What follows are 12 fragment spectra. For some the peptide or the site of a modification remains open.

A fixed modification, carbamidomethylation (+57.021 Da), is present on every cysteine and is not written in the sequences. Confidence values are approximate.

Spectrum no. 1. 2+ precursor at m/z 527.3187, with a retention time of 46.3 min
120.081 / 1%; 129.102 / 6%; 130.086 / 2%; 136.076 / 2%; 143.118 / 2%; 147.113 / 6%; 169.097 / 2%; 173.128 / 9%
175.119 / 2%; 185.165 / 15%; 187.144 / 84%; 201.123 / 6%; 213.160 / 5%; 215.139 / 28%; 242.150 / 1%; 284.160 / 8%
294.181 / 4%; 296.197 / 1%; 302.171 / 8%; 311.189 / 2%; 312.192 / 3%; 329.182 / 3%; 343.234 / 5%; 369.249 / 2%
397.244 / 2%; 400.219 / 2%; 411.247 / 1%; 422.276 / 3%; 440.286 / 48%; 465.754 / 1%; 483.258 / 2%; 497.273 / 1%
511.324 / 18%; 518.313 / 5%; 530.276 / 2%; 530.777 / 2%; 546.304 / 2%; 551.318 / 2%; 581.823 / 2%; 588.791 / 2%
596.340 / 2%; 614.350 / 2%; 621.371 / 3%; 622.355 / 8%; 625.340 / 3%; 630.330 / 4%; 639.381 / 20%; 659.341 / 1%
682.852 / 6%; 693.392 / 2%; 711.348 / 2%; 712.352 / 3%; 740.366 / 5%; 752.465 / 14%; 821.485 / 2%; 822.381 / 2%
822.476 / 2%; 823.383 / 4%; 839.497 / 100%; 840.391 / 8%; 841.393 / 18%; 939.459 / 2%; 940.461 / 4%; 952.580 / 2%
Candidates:
* TLSLQAPPVK - 99%
Theoretical neutral mass: 1052.6230 Da
Mass error: -0.1 ppm
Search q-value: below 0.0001
Explained peaks: y1+ 147.113 | y3+ 343.234 | y4+ 440.286 | y5+ 511.324 | y6+ 639.381 | y7+ 752.465 | y8+ 839.497 | y9+ 952.580 | b2+ 215.139 | b3+ 302.171 | b6+ 614.350 | y1-H2O+ 129.102 | y1-NH3+ 130.086 | y4-H2O+ 422.276 | y6-NH3+ 622.355 | y8-H2O+ 821.485 | y8-NH3+ 822.476 | y8-H2O++ 411.247 | b3-H2O+ 284.160 | b4-H2O+ 397.244 | b6-H2O+ 596.340 | b7-H2O+ 693.392 | a2+ 187.144 | p-H2O++ 518.313 | int AP 169.097 | int LS-CO 173.128 | int LS 201.123 | int LQ 242.150 | int PPV 294.181 | int SLQ 329.182 | int SLQA 400.219

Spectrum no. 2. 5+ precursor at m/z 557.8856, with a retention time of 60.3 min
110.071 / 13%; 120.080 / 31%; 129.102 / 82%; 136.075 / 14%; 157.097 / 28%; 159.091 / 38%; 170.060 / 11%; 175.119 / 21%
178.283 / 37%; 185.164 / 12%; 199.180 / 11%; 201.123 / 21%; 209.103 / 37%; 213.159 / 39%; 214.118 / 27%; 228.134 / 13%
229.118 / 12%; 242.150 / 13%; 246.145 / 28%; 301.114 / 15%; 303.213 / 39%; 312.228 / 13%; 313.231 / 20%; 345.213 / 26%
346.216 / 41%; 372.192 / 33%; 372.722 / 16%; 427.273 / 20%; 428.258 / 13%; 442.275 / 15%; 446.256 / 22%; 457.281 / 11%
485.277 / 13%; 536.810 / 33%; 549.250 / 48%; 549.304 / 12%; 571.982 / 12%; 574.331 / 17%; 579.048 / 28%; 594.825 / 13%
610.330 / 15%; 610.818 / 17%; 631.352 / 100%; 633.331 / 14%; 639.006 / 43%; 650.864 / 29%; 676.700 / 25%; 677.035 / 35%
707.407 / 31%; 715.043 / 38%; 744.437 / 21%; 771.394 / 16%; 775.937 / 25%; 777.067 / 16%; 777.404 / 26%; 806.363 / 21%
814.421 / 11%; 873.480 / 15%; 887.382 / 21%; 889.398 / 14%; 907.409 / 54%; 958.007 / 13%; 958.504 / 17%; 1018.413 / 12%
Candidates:
* GVDGQWDLSNYHLLDLGRPHHSIR - 90%
Theoretical neutral mass: 2784.3844 Da
Mass error: +2.6 ppm
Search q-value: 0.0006
Organism: Homo sapiens
Explained peaks: y1+ 175.119 | y9++ 536.810 | y11++ 650.864 | y12++ 707.407 | y13++ 775.937 | y14+++ 571.982 | y16++ 958.007 | y16+++ 639.006 | y17+++ 676.700 | y18+++ 715.043 | y19+++ 777.067 | b2+ 157.097 | a2+ 129.102 | int DGQ 301.114 | Imm-H 110.071 | Imm-Y 136.075 | Imm-W 159.091 | y17+++ isotope 677.035 | y19+++ isotope 777.404 | y16++ isotope 958.504

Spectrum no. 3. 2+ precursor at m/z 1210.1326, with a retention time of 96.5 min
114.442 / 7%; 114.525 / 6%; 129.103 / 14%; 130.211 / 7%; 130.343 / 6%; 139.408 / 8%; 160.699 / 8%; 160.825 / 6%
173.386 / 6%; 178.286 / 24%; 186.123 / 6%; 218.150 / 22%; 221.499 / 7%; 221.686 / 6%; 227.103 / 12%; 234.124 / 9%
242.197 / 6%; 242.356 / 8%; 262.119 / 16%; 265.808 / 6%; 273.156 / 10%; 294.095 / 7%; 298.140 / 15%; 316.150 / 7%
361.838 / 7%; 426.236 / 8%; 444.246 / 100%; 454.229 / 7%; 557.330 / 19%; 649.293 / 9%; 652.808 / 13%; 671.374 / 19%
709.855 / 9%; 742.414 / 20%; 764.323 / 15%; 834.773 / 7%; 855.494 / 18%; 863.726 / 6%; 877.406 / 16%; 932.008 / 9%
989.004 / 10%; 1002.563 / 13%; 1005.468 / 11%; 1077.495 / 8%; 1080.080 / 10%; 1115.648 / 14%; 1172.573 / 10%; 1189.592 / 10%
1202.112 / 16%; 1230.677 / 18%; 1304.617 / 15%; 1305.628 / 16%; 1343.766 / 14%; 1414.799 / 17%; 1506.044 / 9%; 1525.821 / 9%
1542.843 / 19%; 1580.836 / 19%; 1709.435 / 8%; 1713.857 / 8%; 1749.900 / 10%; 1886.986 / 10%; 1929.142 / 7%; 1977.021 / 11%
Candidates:
* NFSGKDDIQALDIFLANLPEAK - 99%
Theoretical neutral mass: 2418.2431 Da
Mass error: +3.1 ppm
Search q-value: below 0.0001
Organism: Homo sapiens
Explained peaks: y2+ 218.150 | y4+ 444.246 | y5+ 557.330 | y6+ 671.374 | y7+ 742.414 | y8+ 855.494 | y9+ 1002.563 | y10+ 1115.648 | y11+ 1230.677 | y12+ 1343.766 | y13+ 1414.799 | y14+ 1542.843 | b2+ 262.119 | b6+ 649.293 | b7+ 764.323 | b8+ 877.406 | b9+ 1005.468 | b11+ 1189.592 | b12+ 1304.617 | b12++ 652.808 | y1-H2O+ 129.103 | y4-H2O+ 426.236 | y14-NH3+ 1525.821 | b11-NH3+ 1172.573 | a2+ 234.124 | int GK 186.123 | int PE 227.103 | int SGK 273.156 | int PEA 298.140 | int NLPE 454.229 | b12+ isotope 1305.628

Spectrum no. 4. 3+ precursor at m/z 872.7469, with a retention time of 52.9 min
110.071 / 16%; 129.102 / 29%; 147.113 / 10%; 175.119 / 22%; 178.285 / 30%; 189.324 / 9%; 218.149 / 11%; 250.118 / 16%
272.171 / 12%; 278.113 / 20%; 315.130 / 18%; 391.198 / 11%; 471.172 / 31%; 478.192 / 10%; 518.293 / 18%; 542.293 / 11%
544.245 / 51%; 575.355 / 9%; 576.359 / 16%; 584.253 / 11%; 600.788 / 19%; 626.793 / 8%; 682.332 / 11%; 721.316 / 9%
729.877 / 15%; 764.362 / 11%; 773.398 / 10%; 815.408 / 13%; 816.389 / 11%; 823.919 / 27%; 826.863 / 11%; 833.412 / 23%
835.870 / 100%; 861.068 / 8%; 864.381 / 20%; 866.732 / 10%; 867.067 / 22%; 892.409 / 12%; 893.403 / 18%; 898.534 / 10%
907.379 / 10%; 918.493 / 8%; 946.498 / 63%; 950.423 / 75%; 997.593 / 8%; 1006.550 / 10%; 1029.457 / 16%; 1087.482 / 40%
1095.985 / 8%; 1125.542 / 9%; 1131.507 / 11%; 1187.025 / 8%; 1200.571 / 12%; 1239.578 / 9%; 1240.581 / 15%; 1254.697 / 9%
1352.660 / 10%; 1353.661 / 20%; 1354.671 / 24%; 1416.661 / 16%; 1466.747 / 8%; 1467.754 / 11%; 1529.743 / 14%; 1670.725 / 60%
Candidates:
* KVQADQYIPEEDIHGEMDTIER - 90%
Theoretical neutral mass: 2615.2173 Da
Mass error: +0.6 ppm
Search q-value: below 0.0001
Organism: Homo sapiens
Explained peaks: y1+ 175.119 | y4+ 518.293 | y6+ 764.362 | y7+ 893.403 | y8+ 950.423 | y9+ 1087.482 | y9++ 544.245 | y10+ 1200.571 | y10++ 600.788 | y14+ 1670.725 | y14++ 835.870 | y15++ 892.409 | b5+ 542.293 | b7+ 833.412 | b8+ 946.498 | b12+ 1416.661 | b13+ 1529.743 | y14-H2O++ 826.863 | y17-NH3++ 1029.457 | b7-H2O+ 815.408 | b7-NH3+ 816.389 | p-NH3+++ 867.067 | int QAD 315.130 | int PEED 471.172 | int ADQY 478.192 | int PEEDI 584.253 | int PEEDIH 721.316 | Imm-H 110.071

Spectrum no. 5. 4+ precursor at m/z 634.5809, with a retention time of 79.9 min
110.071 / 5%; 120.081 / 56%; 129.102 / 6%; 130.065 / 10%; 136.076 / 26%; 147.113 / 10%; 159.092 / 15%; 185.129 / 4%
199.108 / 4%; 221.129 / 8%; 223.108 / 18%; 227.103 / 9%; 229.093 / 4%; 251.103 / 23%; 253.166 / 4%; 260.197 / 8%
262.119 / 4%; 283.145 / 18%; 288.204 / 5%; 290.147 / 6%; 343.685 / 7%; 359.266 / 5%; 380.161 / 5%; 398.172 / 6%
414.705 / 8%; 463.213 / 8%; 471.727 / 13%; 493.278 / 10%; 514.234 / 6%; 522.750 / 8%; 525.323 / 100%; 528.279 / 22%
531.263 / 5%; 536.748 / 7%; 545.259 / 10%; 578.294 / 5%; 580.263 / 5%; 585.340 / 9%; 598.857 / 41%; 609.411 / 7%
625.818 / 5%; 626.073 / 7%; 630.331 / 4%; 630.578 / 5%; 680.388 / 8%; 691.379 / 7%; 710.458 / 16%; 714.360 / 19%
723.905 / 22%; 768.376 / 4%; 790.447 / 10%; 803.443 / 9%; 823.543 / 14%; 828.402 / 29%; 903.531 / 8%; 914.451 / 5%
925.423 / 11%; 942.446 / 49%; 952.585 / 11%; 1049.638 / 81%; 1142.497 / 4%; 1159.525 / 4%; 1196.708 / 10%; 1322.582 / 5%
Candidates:
* IREEWNNFSYFPEITHIVIK - 99%
Theoretical neutral mass: 2534.2958 Da
Mass error: -0.5 ppm
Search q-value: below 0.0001
Organism: Homo sapiens
Explained peaks: y1+ 147.113 | y2+ 260.197 | y3+ 359.266 | y5+ 609.411 | y6+ 710.458 | y7+ 823.543 | y8+ 952.585 | y9+ 1049.638 | y9++ 525.323 | y10+ 1196.708 | y10++ 598.857 | y11++ 680.388 | y12++ 723.905 | b4+ 528.279 | b5+ 714.360 | b6+ 828.402 | b6++ 414.705 | b7+ 942.446 | b7++ 471.727 | b8++ 545.259 | y1-H2O+ 129.102 | b2-NH3+ 253.166 | b7-NH3+ 925.423 | b7-NH3++ 463.213 | b8-NH3++ 536.748 | b9-NH3+ 1159.525 | b9-NH3++ 580.263 | b10-NH3+ 1322.582 | a7+ 914.451 | p-NH3++++ 630.331 | int PE-CO 199.108 | int SY-CO 223.108 | int PE 227.103 | int NN 229.093 | int SY 251.103 | int NF 262.119 | int FSY-H2O 380.161 | int FSY 398.172 | int PEITH 578.294 | int PEITHI 691.379 | Imm-H 110.071 | Imm-F 120.081 | Imm-Y 136.076 | Imm-W 159.092 | p-NH3++++ isotope 630.578

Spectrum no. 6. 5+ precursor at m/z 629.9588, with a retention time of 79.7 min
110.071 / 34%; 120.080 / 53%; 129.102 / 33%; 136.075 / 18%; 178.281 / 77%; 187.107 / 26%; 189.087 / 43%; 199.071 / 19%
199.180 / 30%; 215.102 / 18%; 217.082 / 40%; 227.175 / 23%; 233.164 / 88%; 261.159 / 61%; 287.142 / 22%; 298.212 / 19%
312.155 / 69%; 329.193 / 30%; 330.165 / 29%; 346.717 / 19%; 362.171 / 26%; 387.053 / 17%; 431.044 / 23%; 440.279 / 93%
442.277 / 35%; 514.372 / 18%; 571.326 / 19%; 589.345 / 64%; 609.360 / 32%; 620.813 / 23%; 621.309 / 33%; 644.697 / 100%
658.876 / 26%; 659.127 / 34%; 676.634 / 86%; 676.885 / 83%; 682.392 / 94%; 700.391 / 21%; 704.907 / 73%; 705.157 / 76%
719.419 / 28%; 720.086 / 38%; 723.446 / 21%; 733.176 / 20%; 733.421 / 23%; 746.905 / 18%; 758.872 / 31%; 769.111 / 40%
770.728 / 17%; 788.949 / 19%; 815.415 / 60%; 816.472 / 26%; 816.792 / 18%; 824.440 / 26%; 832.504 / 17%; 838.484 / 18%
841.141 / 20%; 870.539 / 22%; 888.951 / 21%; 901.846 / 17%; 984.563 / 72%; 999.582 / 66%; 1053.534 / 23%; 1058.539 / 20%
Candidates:
* DTLLALAHLHSQGLVHLDVKPANIFLGPR - 90%
Theoretical neutral mass: 3144.7560 Da
Mass error: +0.5 ppm
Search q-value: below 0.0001
Organism: Homo sapiens
Explained peaks: y3+ 329.193 | y4+ 442.277 | y5+ 589.345 | y7+ 816.472 | y9+ 984.563 | y14++ 788.949 | y15++ 838.484 | y22+++ 816.792 | y25+++ 901.846 | b2+ 217.082 | b3+ 330.165 | b2-H2O+ 199.071 | b3-H2O+ 312.155 | b6-H2O+ 609.360 | a2+ 189.087 | int LLA 298.212 | Imm-H 110.071 | Imm-F 120.080

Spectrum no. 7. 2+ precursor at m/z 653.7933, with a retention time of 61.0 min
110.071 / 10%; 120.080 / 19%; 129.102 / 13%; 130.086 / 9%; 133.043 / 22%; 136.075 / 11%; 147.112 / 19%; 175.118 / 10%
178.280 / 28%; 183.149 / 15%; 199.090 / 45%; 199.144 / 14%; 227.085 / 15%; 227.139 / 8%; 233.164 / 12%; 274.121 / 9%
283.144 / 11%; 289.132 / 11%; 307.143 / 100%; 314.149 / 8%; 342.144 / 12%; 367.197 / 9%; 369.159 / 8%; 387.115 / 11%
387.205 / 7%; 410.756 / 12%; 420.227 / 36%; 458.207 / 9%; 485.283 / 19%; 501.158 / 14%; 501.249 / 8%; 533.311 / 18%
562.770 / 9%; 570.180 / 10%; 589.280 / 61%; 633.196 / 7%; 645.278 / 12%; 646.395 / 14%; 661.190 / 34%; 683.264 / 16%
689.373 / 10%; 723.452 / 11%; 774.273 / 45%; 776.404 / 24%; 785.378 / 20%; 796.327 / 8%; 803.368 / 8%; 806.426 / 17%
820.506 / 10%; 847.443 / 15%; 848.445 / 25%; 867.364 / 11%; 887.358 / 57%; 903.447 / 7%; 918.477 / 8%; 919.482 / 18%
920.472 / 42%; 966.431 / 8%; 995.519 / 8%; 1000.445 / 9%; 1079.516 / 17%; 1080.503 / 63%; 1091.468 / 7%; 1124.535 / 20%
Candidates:
* TYVGFDM[+15.9949]GICK - 90%
Theoretical neutral mass: 1305.5733 Da
Mass error: -1.0 ppm
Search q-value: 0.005
Organism: Homo sapiens
Explained peaks: y1+ 147.112 | y2+ 307.143 | y3+ 420.227 | b8+ 887.358 | b9+ 1000.445 | y1-H2O+ 129.102 | y1-NH3+ 130.086 | y2-H2O+ 289.132 | p-NH3++ 645.278 | Imm-F 120.080 | Imm-C(cam) 133.043 | Imm-Y 136.075

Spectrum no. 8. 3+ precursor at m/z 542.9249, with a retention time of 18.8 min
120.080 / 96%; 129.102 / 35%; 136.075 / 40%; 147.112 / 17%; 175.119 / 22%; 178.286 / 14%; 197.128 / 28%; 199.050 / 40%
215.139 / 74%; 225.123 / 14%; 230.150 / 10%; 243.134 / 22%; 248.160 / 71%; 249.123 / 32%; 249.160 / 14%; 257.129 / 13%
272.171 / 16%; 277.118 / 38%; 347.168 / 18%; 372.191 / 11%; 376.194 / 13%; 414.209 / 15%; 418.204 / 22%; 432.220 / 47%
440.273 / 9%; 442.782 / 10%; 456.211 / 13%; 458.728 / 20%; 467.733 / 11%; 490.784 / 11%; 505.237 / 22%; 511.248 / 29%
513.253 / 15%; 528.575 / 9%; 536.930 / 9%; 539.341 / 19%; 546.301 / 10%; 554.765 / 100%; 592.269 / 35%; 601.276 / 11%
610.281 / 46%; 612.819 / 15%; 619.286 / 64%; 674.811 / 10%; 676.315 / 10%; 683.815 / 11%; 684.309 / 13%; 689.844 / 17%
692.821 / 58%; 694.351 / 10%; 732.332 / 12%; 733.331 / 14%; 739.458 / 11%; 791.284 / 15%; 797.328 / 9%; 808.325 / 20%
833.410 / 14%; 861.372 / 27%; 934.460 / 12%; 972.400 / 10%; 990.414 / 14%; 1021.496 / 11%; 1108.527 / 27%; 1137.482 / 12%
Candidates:
* ELFESSTNNNKDTK - 99%
Theoretical neutral mass: 1625.7533 Da
Mass error: -0.3 ppm
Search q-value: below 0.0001
Organism: Homo sapiens
Explained peaks: y1+ 147.112 | y2+ 248.160 | y7+ 833.410 | y8+ 934.460 | y8++ 467.733 | y9+ 1021.496 | y9++ 511.248 | y10+ 1108.527 | y10++ 554.765 | y11++ 619.286 | y12++ 692.821 | b2+ 243.134 | y1-H2O+ 129.102 | y2-H2O+ 230.150 | y8-H2O++ 458.728 | y11-H2O++ 610.281 | y12-H2O++ 683.815 | y12-NH3++ 684.309 | b2-H2O+ 225.123 | b3-H2O+ 372.191 | a2+ 215.139 | int FE-CO 249.123 | int FE 277.118 | Imm-F 120.080

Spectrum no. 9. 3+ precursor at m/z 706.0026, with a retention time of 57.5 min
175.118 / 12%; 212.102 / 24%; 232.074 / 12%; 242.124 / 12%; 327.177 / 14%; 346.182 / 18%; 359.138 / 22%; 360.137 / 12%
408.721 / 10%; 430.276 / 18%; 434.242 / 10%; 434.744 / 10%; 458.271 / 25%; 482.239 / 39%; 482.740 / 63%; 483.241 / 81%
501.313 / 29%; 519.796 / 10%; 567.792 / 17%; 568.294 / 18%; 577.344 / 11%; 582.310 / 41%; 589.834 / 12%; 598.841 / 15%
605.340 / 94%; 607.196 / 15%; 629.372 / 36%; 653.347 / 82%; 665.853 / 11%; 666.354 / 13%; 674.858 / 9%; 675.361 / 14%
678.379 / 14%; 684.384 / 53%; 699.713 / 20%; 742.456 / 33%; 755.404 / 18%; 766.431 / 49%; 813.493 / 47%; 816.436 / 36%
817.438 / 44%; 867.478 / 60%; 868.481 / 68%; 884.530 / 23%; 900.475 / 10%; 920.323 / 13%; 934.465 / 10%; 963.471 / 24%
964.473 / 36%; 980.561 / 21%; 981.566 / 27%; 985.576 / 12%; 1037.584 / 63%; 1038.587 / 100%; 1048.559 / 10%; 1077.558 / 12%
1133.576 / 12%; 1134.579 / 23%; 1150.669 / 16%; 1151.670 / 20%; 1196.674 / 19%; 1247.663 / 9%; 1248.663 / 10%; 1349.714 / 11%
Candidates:
* ACQSCPSEPNTAALQAALAR - 99%
Theoretical neutral mass: 2114.9837 Da
Mass error: +1.1 ppm
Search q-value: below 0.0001
Organism: Homo sapiens
Explained peaks: y1+ 175.118 | y4+ 430.276 | y5+ 501.313 | y6+ 629.372 | y7+ 742.456 | y8+ 813.493 | y9+ 884.530 | y10+ 985.576 | y12+ 1196.674 | y12++ 598.841 | y15++ 755.404 | b2+ 232.074 | b3+ 360.137 | b5+ 607.196 | b8+ 920.323 | y12-H2O++ 589.834

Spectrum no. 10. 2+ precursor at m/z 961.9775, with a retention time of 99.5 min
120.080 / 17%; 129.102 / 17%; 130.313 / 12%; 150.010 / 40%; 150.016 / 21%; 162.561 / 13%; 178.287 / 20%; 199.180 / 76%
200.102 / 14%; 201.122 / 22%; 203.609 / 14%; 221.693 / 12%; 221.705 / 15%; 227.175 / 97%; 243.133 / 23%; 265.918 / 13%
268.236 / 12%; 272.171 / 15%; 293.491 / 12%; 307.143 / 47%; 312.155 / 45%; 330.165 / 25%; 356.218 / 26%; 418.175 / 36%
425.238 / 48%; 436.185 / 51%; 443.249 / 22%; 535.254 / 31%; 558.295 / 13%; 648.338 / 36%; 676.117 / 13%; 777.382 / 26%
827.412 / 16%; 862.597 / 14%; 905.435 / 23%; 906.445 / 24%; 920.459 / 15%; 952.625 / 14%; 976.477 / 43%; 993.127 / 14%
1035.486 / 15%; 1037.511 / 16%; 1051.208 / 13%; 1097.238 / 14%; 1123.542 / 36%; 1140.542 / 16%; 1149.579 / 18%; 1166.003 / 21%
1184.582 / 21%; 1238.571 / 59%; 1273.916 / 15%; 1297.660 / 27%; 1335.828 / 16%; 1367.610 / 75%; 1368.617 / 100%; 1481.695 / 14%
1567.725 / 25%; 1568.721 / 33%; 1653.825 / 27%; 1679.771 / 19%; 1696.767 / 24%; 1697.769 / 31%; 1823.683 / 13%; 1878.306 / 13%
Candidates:
* ILESIEDFAQELVECK - 99%
Theoretical neutral mass: 1921.9343 Da
Mass error: +3.2 ppm
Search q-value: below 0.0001
Organism: Homo sapiens
Explained peaks: y2+ 307.143 | y3+ 436.185 | y4+ 535.254 | y5+ 648.338 | y6+ 777.382 | y7+ 905.435 | y8+ 976.477 | y9+ 1123.542 | y10+ 1238.571 | y11+ 1367.610 | y13+ 1567.725 | y14+ 1696.767 | b2+ 227.175 | b3+ 356.218 | b4+ 443.249 | y1-H2O+ 129.102 | y3-H2O+ 418.175 | b4-H2O+ 425.238 | a2+ 199.180 | int AQ 200.102 | int SI 201.122 | int LE 243.133 | int LES-H2O 312.155 | int LES 330.165 | Imm-F 120.080 | y7+ isotope 906.445 | y11+ isotope 1368.617 | y13+ isotope 1568.721 | y14+ isotope 1697.769

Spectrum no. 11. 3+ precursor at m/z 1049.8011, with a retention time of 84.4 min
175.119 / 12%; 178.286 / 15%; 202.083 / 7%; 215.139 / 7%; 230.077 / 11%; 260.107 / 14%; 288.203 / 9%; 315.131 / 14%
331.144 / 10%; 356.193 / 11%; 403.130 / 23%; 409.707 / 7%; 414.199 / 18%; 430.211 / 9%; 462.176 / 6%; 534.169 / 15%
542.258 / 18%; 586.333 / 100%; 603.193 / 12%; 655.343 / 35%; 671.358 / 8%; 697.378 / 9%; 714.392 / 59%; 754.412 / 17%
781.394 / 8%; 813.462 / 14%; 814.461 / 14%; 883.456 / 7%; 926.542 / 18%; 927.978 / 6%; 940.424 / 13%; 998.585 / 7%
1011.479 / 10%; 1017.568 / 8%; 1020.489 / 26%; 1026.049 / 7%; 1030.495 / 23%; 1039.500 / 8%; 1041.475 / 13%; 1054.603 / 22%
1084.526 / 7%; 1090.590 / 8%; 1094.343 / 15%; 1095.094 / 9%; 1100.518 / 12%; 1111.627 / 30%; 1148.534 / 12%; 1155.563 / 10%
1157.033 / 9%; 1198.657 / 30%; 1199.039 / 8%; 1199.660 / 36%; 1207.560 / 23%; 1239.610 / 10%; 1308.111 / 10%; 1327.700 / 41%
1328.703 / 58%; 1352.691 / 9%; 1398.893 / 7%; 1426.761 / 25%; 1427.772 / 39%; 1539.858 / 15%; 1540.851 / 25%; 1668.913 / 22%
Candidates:
* [+42.0106]-MDNMSITNTPTSNDACLSIVHSLMCHR - 90%
Theoretical neutral mass: 3146.3712 Da
Mass error: +3.3 ppm
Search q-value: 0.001
Organism: Homo sapiens
Explained peaks: y1+ 175.119 | y7+ 940.424 | y8+ 1039.500 | y10+ 1239.610 | y11+ 1352.691 | y20++ 1157.033 | y21++ 1207.560 | b3+ 403.130 | b4+ 534.169 | y21-NH3++ 1199.039 | b5-H2O+ 603.193

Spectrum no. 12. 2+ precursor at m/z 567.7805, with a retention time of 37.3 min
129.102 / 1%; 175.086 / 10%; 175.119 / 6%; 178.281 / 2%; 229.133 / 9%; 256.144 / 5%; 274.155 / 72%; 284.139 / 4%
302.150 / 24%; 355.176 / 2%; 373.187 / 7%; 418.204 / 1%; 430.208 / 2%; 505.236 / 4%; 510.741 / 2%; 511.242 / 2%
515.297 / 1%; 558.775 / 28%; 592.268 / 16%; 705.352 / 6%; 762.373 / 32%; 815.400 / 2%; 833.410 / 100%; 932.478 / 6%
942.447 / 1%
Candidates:
* MAVGASGLEGDK - 75%
* MAVAGSGLEGDK - 5%
The peaks leave doubt about the order of one residue pair.
Explained peaks, assuming the first: y7+ 705.352 | y9+ 833.410 | y10+ 932.478 | b3+ 302.150 | b5+ 430.208 | y1-H2O+ 129.102 | y9-H2O+ 815.400 | b3-H2O+ 284.139 | a3+ 274.155 | p-H2O++ 558.775

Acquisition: The sample under study is from Homo sapiens. Sample details: strain: U2OS; material: cells; genotype: overexpression of TMEM55B-GFP; extract: GFP immunoprecipitation, gel bands. The proteins had been digested by trypsin. MS/MS on Orbitrap Fusion Lumos, fragmentation by HCD.